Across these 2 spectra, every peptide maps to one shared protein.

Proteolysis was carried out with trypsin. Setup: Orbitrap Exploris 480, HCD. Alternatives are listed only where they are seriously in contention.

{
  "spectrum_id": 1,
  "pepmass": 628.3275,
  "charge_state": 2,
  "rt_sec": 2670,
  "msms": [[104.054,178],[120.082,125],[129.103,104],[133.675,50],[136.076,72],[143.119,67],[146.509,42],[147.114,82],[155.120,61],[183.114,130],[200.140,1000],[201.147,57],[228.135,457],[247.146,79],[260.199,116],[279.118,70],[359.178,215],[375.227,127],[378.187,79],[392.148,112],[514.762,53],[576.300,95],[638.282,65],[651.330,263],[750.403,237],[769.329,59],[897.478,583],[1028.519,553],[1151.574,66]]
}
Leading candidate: NLMFVFEDIK
Match confidence: firm
Not ruled out: none in contention
Annotated peaks:
* 104.05 = Imm-M
* 120.08 = Imm-F
* 129.10 = y1-H2O
* 147.11 = y1
* 200.14 = a2
* 228.14 = b2
* 247.15 = internal-FV
* 260.20 = y2
* 279.12 = internal-MF
* 359.18 = b3
* 375.23 = y3
* 378.19 = internal-MFV
* 392.15 = internal-FED
* 514.76 = y8++
* 750.40 = y6
* 897.48 = y7
* 1028.52 = y8

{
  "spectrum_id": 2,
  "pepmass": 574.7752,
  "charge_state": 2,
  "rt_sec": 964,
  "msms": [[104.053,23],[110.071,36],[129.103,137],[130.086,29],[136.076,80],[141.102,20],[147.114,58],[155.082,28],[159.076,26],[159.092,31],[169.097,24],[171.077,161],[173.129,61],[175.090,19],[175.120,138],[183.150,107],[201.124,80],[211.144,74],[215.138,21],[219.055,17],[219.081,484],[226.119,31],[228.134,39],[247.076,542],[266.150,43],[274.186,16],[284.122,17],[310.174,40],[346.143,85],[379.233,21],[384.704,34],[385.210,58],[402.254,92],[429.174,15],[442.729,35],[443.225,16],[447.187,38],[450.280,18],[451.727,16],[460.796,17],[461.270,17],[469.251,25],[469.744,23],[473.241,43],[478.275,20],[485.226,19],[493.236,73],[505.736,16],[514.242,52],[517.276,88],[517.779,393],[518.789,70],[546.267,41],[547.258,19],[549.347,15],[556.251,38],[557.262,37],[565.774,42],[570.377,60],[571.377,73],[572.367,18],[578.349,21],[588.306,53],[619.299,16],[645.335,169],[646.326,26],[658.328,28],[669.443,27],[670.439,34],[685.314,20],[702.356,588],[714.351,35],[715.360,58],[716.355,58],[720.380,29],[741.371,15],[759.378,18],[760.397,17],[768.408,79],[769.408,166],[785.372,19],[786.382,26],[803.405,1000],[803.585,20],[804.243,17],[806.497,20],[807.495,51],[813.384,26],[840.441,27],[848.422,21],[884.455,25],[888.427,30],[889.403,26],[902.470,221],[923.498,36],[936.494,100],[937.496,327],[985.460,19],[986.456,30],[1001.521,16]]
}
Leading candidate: DMVTGGADQVR
Match confidence: firm
Not ruled out: none in contention
Annotated peaks:
* 104.05 = Imm-M
* 159.08 = internal-TG
* 173.13 = internal-VT-CO
* 175.12 = y1
* 201.12 = internal-VT
* 219.08 = a2
* 228.13 = internal-QV
* 247.08 = b2
* 274.19 = y2
* 346.14 = b3
* 442.73 = y9-H2O++
* 443.23 = y9-NH3++
* 447.19 = b4
* 517.28 = y4
* 565.77 = p-H2O++
* 588.31 = y5
* 645.34 = y6
* 702.36 = y7
* 786.38 = y8-NH3
* 803.41 = y8
* 884.46 = y9-H2O
* 902.47 = y9

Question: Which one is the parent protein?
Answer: Flagellar motor switch protein FliG (fliG, A0A4P6HRB4, Solidesulfovibrio carbinolicus).

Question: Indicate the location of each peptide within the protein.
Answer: DMVTGGADQVR (69-79), NLMFVFEDIK (232-241).

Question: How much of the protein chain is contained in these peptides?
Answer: 21 of 333 residues; coverage 6%.